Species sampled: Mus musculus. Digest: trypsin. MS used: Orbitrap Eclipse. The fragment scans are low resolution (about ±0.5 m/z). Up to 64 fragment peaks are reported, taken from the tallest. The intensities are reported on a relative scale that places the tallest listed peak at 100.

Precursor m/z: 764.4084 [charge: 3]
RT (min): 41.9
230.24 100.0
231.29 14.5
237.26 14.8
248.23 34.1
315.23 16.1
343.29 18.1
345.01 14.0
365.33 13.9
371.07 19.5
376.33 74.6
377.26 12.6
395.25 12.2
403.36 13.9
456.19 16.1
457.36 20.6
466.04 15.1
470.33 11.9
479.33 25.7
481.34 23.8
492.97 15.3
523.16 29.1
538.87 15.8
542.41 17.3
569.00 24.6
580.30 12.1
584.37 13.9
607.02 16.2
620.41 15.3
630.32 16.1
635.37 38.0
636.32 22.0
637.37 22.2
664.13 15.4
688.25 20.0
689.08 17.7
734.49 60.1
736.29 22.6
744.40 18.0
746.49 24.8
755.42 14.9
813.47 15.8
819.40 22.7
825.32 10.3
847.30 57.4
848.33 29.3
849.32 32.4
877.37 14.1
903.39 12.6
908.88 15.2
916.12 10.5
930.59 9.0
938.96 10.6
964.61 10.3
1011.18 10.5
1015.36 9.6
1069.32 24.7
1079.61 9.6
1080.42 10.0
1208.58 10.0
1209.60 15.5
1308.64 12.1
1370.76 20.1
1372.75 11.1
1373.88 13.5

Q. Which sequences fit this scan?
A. [TMT6plex]-NIYNIHVEDSLEC[Carbamidomethyl]VK[TMT6plex]
Reliability: 99%

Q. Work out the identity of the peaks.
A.
376.33: y1
635.37: y3
964.61: y6
1079.61: y7
1208.58: y8
457.36: b2
620.41: b3
734.49: b4
492.97: b6^2
542.41: b7^2
607.02: b8^2
746.49: y4-H2O
755.42: b11-H2O^2
377.26: y1 iso1

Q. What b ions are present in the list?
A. b2, b3, b4, b6, b7 and b8.

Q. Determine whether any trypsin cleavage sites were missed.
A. None present.

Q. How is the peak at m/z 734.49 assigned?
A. That's b4 at m/z 734.49, in other words the first 4 residues (NIYN), charge 1+.

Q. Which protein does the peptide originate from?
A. Integrin beta-2 (Itgb2, P11835), residues 685 to 699.